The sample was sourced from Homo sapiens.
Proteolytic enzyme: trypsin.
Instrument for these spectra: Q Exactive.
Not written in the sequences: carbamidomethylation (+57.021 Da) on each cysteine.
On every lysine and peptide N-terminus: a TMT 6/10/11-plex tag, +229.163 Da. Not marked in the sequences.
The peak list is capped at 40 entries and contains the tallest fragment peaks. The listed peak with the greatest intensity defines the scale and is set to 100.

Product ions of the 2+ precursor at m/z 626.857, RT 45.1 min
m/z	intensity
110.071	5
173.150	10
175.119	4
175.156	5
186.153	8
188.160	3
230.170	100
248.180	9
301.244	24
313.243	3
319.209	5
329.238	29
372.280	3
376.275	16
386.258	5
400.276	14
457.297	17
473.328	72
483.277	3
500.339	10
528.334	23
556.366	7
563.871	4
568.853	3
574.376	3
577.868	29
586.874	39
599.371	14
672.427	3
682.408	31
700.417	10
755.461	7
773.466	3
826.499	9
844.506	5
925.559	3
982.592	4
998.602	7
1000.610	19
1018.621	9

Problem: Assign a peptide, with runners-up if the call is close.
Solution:
- VAGAAT(ph)PK [confident]

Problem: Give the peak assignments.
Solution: y1+ = 376.28, y2+ = 473.33, b1+ = 329.24, b2+ = 400.28, b3+ = 457.30, b4+ = 528.33, b5+ = 599.37, y3-H3PO4+ = 556.37, y6-H3PO4+ = 755.46, y7-H3PO4+ = 826.50, b6-H3PO4+ = 682.41, a1+ = 301.24, a2+ = 372.28, a4+ = 500.34, precursor-H3PO4++ = 577.87, intact tag = 230.17

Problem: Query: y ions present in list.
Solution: y1 and y2.

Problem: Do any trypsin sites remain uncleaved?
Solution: There are none.

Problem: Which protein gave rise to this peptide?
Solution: Histone H1.3 (H1-3, P16402), residues 142 to 149.